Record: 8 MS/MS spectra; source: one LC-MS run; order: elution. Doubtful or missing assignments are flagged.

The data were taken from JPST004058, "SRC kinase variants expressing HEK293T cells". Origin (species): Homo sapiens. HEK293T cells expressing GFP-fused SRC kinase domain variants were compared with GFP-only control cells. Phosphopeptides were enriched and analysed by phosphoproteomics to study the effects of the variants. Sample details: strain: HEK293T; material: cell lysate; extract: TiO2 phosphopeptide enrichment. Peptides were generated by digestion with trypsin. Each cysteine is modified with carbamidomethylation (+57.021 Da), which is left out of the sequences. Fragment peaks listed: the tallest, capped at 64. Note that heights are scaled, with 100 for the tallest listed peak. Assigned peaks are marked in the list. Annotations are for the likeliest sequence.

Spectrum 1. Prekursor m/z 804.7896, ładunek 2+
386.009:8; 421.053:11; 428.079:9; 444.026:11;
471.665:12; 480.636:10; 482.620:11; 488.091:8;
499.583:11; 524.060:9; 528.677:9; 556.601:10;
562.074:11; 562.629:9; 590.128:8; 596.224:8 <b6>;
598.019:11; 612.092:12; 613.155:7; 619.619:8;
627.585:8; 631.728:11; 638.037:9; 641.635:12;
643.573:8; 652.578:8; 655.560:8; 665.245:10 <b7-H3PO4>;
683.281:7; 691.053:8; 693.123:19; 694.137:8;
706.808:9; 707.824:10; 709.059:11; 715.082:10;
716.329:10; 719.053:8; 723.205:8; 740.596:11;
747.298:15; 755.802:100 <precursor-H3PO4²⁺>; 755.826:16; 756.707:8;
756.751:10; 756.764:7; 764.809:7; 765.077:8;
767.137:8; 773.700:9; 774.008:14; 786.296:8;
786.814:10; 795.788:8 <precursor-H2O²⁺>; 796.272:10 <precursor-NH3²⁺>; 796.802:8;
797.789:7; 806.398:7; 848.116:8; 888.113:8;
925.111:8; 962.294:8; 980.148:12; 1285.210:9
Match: RGS[Phospho]ASGS[Phospho]EPAGDSDR
P(correct): 15%
Other possibilities: RGS[Phospho]ASGSEPAGDS[Phospho]DR - 15%; RGSASGS[Phospho]EPAGDS[Phospho]DR - 10%; RGSAS[Phospho]GSEPAGDS[Phospho]DR - 10%
Localization is not certain.

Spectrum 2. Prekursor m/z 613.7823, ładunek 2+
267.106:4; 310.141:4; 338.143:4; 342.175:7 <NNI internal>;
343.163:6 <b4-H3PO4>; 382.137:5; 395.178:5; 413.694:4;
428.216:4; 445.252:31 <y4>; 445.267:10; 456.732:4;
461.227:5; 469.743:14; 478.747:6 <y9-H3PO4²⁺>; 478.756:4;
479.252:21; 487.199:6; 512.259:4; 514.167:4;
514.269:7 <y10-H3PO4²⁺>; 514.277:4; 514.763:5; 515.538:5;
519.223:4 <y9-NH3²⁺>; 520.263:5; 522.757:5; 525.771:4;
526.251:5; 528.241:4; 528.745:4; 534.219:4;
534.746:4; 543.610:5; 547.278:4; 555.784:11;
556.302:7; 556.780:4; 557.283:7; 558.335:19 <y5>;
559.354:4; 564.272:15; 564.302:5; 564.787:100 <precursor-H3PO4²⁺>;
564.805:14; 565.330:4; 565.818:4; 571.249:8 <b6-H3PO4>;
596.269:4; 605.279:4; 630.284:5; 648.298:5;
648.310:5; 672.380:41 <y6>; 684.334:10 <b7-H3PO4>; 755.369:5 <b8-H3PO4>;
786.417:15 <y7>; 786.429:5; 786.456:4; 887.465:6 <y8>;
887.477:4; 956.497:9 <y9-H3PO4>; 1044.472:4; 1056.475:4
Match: TAS[Phospho]TNNIAQAR
P(correct): 95%
Chemical formula: C45H80N17O21P | Precursor mass error: +3.9 ppm | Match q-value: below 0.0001 | Protein match: Guanine nucleotide-binding protein G(I)/G(S)/G(O) subunit gamma-12 (GNG12, Q9UBI6)

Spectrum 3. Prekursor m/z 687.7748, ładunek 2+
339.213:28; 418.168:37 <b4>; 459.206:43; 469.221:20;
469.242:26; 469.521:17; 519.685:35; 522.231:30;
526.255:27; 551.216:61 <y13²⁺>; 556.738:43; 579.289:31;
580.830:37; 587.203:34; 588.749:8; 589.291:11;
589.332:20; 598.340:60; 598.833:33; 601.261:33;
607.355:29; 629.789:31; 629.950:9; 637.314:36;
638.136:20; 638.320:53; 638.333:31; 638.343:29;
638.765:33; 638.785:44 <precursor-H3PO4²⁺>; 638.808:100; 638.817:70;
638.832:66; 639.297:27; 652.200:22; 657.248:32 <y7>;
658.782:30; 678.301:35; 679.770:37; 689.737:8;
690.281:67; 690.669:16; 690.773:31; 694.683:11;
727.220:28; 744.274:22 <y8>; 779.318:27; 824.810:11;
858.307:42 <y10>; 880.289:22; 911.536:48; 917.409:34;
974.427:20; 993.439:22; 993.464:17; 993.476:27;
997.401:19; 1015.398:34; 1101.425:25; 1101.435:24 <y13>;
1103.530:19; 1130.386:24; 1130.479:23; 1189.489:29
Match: WSSGVGGSGGGSS[Phospho]GR
P(correct): 30%
Other possibilities: WSSGVGGSGGGS[Phospho]SGR - 30%; WSSGVGGS[Phospho]GGGSSGR - 30%
Localization is not certain.
Protein match: E3 ubiquitin-protein ligase UBR5 (UBR5, O95071)

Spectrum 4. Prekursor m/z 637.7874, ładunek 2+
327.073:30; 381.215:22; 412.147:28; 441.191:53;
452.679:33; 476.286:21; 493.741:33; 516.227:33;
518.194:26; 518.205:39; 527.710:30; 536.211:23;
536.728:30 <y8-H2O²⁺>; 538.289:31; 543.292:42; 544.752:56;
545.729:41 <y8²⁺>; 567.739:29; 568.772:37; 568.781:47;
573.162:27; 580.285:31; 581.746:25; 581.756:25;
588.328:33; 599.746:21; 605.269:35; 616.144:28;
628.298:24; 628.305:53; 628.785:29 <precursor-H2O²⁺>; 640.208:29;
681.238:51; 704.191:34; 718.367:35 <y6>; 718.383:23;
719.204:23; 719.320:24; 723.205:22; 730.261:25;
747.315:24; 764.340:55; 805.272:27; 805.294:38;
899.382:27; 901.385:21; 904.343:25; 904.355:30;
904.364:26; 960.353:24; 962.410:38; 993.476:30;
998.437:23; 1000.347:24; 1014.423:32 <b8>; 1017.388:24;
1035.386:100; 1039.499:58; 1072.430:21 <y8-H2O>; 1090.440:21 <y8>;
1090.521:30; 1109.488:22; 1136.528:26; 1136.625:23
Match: LAEY[Phospho]ENLTNK
P(correct): 90%
Chemical formula: C52H84N13O22P | Precursor mass error: +0.9 ppm | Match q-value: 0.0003 | Protein match: Ninein (NIN, Q8N4C6)

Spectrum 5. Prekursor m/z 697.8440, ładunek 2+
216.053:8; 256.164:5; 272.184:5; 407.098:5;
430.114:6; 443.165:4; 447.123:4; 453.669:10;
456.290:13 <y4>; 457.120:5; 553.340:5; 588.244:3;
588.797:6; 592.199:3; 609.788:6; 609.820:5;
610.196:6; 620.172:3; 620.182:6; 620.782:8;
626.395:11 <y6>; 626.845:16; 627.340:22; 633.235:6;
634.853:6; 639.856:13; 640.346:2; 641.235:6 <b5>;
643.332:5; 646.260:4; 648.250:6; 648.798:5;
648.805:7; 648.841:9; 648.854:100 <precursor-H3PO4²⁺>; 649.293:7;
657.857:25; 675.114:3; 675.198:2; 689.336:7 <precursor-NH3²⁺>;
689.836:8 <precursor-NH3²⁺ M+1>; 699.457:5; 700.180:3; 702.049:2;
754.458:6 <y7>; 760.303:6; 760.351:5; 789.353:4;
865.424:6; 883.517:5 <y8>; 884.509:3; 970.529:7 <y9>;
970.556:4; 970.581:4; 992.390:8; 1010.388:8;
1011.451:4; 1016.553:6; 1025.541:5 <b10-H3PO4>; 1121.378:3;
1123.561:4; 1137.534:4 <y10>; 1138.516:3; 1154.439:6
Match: RTS[Phospho]SEQAVALPR
P(correct): 80%
Other possibilities: RTSS[Phospho]EQAVALPR - 10%; RT[Phospho]SSEQAVALPR - 10%
Localization is not certain.
Protein match: Nuclear factor of activated T-cells, cytoplasmic 4 (NFATC4, Q14934)

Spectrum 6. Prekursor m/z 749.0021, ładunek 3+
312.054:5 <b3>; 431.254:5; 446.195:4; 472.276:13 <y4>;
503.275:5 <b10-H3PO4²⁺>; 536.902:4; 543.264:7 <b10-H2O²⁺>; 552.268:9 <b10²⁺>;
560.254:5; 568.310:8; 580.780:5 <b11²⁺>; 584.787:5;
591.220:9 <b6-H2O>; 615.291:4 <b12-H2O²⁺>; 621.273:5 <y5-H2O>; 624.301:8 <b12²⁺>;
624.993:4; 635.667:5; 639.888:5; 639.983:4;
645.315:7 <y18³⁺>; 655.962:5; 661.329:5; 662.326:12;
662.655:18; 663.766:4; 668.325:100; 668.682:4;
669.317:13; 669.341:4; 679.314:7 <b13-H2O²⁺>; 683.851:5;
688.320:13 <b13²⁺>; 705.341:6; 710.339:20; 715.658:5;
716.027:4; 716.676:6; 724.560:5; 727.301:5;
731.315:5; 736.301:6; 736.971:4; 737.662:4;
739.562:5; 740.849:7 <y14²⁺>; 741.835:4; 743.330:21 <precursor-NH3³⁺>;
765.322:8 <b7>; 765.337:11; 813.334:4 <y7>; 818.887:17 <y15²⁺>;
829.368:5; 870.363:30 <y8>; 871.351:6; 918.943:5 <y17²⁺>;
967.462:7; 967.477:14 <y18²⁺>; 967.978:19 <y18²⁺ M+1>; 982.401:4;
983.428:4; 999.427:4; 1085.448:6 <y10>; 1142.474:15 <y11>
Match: GSS[Phospho]PSIRPIQGSQGSSS[Phospho]PVEK
P(correct): 55%
Other possibilities: GS[Phospho]SPSIRPIQGSQGSSS[Phospho]PVEK - 15%; GSS[Phospho]PSIRPIQGSQGSS[Phospho]SPVEK - 10%; GSS[Phospho]PSIRPIQGSQGS[Phospho]SSPVEK - 10%
Localization is not certain.
Protein match: Ubiquitin carboxyl-terminal hydrolase BAP1 (BAP1, Q92560)

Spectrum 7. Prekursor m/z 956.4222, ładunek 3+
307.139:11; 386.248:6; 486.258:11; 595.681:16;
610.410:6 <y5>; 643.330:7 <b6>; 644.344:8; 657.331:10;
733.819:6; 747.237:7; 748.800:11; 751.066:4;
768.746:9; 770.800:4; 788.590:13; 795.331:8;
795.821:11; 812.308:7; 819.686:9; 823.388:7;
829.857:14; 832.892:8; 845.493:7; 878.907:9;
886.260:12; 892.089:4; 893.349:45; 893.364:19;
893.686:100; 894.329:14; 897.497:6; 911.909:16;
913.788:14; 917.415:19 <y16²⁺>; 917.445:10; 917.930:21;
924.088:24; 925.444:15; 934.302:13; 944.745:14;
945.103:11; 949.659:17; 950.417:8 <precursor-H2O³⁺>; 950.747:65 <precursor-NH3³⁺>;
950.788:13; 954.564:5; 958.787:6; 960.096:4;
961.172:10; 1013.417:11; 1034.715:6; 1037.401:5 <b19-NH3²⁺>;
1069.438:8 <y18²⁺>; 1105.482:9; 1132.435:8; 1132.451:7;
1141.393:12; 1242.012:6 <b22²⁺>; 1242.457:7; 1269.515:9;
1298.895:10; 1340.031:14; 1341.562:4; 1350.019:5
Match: EEASLLSHS[Phospho]PGTSNQSQPCS[Phospho]PKPIR
P(correct): 15%
Other possibilities: EEASLLSHS[Phospho]PGTSNQS[Phospho]QPCSPKPIR - 10%; EEASLLSHS[Phospho]PGTS[Phospho]NQSQPCSPKPIR - 5%
Localization is not certain.

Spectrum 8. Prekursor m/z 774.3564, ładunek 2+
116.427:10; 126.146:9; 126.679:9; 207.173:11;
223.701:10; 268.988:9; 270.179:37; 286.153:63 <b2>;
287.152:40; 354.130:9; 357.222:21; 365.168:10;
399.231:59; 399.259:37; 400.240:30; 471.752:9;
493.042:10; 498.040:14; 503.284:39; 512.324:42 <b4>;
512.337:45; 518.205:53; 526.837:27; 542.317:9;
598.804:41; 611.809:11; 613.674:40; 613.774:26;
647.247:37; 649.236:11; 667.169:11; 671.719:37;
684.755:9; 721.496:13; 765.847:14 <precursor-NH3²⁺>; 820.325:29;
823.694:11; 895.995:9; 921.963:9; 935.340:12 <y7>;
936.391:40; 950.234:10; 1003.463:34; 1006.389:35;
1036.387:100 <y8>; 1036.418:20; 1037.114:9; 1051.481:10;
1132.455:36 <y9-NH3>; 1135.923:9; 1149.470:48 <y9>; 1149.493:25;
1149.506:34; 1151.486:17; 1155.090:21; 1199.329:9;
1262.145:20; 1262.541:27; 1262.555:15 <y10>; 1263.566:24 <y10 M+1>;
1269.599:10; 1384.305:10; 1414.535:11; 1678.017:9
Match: VWILTDDSDIY[Phospho]K
P(correct): 90%
Chemical formula: C68H103N14O25P | Precursor mass error: +1.7 ppm | Protein match: WD repeat-containing protein 75 (WDR75, Q8IWA0)